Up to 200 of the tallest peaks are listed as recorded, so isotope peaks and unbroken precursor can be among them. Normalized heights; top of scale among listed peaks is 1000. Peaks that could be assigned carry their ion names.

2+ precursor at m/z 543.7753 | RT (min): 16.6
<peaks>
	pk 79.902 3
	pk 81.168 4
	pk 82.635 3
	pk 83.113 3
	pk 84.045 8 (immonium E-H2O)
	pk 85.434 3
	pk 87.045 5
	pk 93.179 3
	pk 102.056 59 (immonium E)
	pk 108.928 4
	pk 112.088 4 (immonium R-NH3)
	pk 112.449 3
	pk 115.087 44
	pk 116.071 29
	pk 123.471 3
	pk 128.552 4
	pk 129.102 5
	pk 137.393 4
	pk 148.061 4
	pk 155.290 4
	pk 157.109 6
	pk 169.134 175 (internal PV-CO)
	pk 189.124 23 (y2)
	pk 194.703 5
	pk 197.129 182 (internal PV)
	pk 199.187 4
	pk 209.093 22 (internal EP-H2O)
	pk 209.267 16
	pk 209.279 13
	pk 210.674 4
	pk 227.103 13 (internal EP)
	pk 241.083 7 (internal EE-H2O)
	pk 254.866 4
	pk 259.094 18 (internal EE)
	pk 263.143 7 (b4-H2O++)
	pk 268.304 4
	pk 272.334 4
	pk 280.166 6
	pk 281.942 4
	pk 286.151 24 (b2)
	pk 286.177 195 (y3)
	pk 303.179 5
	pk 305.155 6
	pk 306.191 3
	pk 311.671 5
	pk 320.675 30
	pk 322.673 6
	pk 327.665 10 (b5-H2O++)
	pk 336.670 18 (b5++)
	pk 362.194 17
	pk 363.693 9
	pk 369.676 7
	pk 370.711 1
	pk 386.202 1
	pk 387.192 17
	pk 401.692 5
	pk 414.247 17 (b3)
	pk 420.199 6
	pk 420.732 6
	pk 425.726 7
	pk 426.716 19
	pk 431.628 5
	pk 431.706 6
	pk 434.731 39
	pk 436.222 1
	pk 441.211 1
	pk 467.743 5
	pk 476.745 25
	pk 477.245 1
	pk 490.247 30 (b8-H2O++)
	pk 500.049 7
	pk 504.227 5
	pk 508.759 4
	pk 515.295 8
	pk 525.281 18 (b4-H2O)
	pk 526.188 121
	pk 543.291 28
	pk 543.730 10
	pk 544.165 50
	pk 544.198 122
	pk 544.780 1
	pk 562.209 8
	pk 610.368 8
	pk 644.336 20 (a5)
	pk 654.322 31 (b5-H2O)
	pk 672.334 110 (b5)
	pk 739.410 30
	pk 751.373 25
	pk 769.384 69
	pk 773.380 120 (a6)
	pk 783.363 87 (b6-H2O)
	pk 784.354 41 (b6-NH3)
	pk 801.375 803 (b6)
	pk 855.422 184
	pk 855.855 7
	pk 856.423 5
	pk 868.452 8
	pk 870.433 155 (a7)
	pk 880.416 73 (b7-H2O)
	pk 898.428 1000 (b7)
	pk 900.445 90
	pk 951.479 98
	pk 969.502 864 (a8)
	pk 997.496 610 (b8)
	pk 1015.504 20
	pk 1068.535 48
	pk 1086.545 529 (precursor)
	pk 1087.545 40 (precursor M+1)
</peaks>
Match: REKEEEPVA (confidence 99%)
PTMs: none
Elemental formula: C45H75N13O18
Share of listed intensity explained: 79%
Bond coverage: 6 of 8
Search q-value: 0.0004
Protein match: Abasic site processing protein HMCES (HMCES, Q96FZ2)
Position in protein: 340-348
Measured neutral mass: 1085.536 Da
Stretches of unproven order: R1-E2

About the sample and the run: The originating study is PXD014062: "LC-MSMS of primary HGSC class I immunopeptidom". Sample: Homo sapiens. The sample: material: ovarian tumor tissue; clinical group: high-grade serous ovarian carcinoma; extract: MHC class I immunoprecipitated peptides (W6/32). No protease digestion was performed before the peptides were measured. MS/MS acquired on Q Exactive HF.